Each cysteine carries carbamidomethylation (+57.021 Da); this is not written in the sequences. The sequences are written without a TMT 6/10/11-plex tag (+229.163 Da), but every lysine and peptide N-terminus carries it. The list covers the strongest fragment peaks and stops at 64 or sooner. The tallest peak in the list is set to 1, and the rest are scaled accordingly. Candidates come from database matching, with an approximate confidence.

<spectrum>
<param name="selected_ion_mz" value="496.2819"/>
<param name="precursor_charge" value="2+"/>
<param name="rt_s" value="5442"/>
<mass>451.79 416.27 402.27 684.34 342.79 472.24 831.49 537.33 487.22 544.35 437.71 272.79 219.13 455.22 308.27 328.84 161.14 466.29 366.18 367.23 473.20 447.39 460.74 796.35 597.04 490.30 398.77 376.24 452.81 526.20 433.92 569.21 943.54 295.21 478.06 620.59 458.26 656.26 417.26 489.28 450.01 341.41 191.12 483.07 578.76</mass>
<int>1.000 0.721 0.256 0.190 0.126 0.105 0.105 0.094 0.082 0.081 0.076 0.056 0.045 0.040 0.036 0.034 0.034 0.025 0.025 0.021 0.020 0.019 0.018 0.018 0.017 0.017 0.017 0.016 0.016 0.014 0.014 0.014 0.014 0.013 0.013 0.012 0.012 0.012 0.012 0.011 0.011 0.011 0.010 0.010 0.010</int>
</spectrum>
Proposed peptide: HVAFFAA
Confidence in the match: 99%
Mods: only the fixed ones | Intensity explained: 71% | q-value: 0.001 | Protein's organism: Paratrimastix pyriformis | Residues the ladder does not order: none
Annotated peaks: 161.14 [y2]; 308.27 [y3]; 455.22 [y4]; 367.23 [b1]; 466.29 [b2]; 537.33 [b3]; 684.34 [b4]; 342.79 [b4^2]; 831.49 [b5]; 416.27 [b5^2]; 451.79 [b6^2]; 487.22 [prec-H2O^2]

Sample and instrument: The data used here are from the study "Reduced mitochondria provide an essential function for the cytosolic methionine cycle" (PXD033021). Source organism: Paratrimastix pyriformis. The sample: material: cells; tmt channels: differential centrifugation subcellular fractions (LOPIT). Enzymatic digestion was performed using trypsin. Acquisition details: instrument Orbitrap Fusion, fragmentation CID. Fragments were measured at unit resolution, so match them within 0.5 m/z.